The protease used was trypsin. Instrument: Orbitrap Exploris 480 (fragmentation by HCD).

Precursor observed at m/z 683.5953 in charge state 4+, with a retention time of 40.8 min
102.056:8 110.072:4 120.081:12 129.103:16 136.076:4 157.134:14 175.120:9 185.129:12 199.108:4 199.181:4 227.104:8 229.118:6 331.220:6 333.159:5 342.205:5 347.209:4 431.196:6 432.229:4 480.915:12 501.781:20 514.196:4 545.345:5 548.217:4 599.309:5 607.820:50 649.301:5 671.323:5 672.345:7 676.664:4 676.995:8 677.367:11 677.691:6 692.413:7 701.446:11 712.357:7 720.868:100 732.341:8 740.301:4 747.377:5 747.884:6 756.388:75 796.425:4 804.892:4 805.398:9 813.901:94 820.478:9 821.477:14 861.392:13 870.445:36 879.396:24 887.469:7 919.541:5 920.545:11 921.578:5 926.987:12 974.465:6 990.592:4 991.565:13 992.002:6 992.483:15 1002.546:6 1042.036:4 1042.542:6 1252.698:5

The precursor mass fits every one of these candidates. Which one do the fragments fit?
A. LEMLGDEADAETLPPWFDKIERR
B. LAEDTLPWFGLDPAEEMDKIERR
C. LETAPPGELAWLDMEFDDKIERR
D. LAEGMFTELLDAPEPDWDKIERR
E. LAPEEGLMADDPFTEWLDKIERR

D = LAEGMFTELLDAPEPDWDKIERR.

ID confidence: 99%
Peak annotations: Imm-E at 102.056, Imm-F at 120.081, a2 at 157.134, y1 at 175.120, b2 at 185.129, int(PE-CO) at 199.108, int(PE) at 227.104, int(LD) at 229.118, y2 at 331.220, int(LLD) at 342.205, y11³⁺ at 480.915, y7²⁺ at 501.781, int(PDWD) at 514.196, y9-NH3²⁺ at 599.309, y9²⁺ at 607.820, b6 at 649.301, y10²⁺ at 672.345, y5 at 701.446, y11-NH3²⁺ at 712.357, y11²⁺ at 720.868, b7-H2O at 732.341, y12-H2O²⁺ at 747.377, y12-H2O²⁺ M+1 at 747.884, y12²⁺ at 756.388, y13-H2O²⁺ at 804.892, y13²⁺ at 813.901, b8-H2O at 861.392, y14²⁺ at 870.445, b8 at 879.396, y15²⁺ at 926.987, b9-H2O at 974.465, b9 at 992.483, y7 at 1002.546, y17²⁺ at 1042.036, y17²⁺ M+1 at 1042.542